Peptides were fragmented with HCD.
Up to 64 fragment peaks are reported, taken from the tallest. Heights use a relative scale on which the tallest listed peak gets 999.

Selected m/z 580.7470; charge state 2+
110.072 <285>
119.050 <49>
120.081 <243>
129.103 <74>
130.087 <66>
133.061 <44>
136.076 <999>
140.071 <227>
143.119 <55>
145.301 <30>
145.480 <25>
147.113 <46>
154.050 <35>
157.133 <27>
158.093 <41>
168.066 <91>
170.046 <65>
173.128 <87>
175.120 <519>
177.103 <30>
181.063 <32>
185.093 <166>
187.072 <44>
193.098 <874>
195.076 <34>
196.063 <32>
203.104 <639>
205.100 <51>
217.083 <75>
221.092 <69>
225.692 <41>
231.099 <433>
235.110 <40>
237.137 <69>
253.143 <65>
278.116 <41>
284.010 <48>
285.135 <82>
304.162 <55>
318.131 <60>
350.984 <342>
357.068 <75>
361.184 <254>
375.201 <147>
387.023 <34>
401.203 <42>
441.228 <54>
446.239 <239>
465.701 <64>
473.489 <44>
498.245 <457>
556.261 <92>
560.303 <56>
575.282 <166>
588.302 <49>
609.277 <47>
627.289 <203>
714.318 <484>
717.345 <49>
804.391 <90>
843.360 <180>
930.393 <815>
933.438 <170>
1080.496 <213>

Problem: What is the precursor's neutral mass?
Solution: 1159.479 Da; that is (m/z − 1.00728) times 2.

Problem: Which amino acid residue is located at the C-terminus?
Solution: Arginine, symbol R.

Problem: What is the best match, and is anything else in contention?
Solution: TESESEHGER
Match confidence: very high, 99%
Other candidates: nothing close

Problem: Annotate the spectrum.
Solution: immonium H = 110.072 | y1-17 = 158.093 | y1 = 175.120 | int(GE) = 187.072 | a2 = 203.104 | int(ES) = 217.083 | b2 = 231.099 | y2 = 304.162 | b3 = 318.131 | y3 = 361.184 | y8^2 = 465.701 | y4 = 498.245 | y5-18 = 609.277 | y5 = 627.289 | y6 = 714.318 | y7 = 843.360 | y8 = 930.393

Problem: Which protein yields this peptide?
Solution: EPM2A-interacting protein 1 (EPM2AIP1, Q7L775), residues 323 to 332.